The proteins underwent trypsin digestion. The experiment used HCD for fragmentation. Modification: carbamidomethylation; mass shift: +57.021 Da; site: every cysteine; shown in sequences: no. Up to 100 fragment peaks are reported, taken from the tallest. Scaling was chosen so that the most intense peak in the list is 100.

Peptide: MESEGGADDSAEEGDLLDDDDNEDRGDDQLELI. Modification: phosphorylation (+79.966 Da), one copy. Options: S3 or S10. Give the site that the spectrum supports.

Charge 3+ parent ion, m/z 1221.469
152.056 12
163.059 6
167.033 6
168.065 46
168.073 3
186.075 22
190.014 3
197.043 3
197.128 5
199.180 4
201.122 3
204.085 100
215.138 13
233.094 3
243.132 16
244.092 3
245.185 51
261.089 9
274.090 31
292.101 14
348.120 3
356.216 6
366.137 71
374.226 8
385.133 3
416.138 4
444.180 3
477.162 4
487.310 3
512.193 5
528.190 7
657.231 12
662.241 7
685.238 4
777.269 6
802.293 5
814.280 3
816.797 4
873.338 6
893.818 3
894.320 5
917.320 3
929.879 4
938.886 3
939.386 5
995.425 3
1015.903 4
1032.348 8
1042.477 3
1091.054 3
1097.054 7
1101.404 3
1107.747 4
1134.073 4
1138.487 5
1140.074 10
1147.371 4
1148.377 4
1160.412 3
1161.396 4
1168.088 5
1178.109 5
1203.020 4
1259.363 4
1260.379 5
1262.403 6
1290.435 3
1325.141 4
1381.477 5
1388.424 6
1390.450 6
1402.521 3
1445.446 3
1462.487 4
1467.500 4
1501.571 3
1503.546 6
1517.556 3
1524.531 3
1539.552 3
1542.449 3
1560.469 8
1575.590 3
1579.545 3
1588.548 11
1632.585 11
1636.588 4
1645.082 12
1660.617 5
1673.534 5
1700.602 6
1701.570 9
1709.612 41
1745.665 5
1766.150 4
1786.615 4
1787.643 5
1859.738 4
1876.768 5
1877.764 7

A modification at S10 accounts for b4 at 477.162, b7 at 662.241 and b8 at 777.269, whereas one at S3 does not. The answer is S10, corresponding to MESEGGADDS[Phospho]AEEGDLLDDDDNEDRGDDQLELI.

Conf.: 99%
Marked peaks: [(233.094, "a2"), (244.092, "internal EGG"), (245.185, "y2"), (261.089, "b2"), (348.120, "b3"), (356.216, "y3-H2O"), (374.226, "y3"), (416.138, "internal GDDQ"), (444.180, "internal DRGD"), (477.162, "b4"), (487.310, "y4"), (662.241, "b7"), (777.269, "b8"), (929.879, "y16-H2O++"), (938.886, "y16++"), (939.386, "y16++ isotope"), (995.425, "y17++"), (1032.348, "b11-H3PO4"), (1161.396, "b12-H3PO4"), (1259.363, "b12"), (1290.435, "b13-H3PO4"), (1388.424, "b13"), (1445.446, "b14"), (1462.487, "b15-H3PO4"), (1524.531, "b28++"), (1539.552, "b29-H3PO4++"), (1542.449, "b15-H2O"), (1560.469, "b15"), (1575.590, "b16-H3PO4"), (1579.545, "b29-H2O++"), (1588.548, "b29++"), (1636.588, "b30-NH3++"), (1645.082, "b30++"), (1660.617, "b31-H3PO4++"), (1673.534, "b16"), (1700.602, "b31-H2O++"), (1709.612, "b31++"), (1766.150, "b32++"), (1786.615, "b17"), (1859.738, "y16-NH3"), (1876.768, "y16"), (1877.764, "y16 isotope")]